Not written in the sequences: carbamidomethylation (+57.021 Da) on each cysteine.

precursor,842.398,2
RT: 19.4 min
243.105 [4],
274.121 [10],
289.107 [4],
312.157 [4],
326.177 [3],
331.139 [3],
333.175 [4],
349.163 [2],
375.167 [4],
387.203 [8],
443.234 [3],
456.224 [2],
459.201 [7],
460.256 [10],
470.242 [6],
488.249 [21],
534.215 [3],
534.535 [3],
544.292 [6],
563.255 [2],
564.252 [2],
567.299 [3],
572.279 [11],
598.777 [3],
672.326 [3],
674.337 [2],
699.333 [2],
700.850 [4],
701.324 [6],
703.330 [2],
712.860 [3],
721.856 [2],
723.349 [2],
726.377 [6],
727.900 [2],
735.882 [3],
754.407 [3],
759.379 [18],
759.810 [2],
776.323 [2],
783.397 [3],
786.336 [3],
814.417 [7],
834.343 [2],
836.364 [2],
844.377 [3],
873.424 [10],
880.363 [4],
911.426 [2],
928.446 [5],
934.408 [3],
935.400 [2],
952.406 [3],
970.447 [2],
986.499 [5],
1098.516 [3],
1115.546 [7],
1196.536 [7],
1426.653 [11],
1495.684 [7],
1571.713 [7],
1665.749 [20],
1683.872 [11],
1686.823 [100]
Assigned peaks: y7 at 726.377; y9 at 970.447; y11 at 1196.536; y11++ at 598.777; b2 at 274.121; b3 at 387.203; b4 at 488.249; b13 at 1495.684; b4-H2O at 470.242; b5-H2O at 567.299; a4 at 460.256
Best candidate: ICLTPEDEGTHELGL
Match probability: 0.80
Runners-up: -

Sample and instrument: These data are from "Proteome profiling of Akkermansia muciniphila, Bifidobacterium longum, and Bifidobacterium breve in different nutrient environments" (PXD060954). Sample organism: Akkermansia muciniphila ATCC BAA-835. Sample details: strain: ATCC BAA-835; treatment: monoculture; medium: BHI base medium; material: cell pellet; time: 24 h. enzyme=trypsin. The experiment used timsTOF Pro as its mass spectrometer.